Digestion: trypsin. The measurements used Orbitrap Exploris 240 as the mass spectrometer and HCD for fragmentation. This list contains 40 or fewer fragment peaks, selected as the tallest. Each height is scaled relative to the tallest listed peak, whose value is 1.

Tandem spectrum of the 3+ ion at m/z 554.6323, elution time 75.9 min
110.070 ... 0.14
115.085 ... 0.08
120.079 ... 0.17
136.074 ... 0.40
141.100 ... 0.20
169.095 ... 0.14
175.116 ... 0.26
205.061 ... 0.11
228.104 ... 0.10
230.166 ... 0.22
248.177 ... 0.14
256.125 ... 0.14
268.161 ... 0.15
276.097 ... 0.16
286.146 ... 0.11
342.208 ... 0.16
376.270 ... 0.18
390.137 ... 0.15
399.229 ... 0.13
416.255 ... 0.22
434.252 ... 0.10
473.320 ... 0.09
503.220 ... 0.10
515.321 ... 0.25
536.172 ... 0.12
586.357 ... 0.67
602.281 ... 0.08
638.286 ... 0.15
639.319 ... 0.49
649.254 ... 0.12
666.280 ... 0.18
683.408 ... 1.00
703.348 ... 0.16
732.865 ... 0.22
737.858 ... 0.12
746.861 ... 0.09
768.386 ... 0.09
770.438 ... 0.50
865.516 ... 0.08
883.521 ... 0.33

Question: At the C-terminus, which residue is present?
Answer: It is arginine (R).

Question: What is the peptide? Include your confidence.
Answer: INAGM[+15.9949]YILSPAVLQR
Probability: 99%
Other possibilities: -

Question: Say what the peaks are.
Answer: 175.116: y1 +R | 416.255: y3 +LQ | 515.321: y4 +V | 586.357: y5 +A | 683.408: y6 +P | 342.208: y6^2+ | 770.438: y7 +S | 883.521: y8 +L | 503.220: b5 | 666.280: b6 +Y | 286.146: y2-NH3 | 399.229: y3-NH3 | 865.516: y8-H2O | 602.281: b6-CH4SO | 649.254: b6-NH3 | 638.286: a6 | 141.100: internal PA-CO | 169.095: internal PA | 205.061: internal GM[+15.9949] | 256.125: internal SPA | 268.161: internal PAV | 276.097: internal AGM[+15.9949] | 390.137: internal NAGM[+15.9949] | 136.074: immonium Y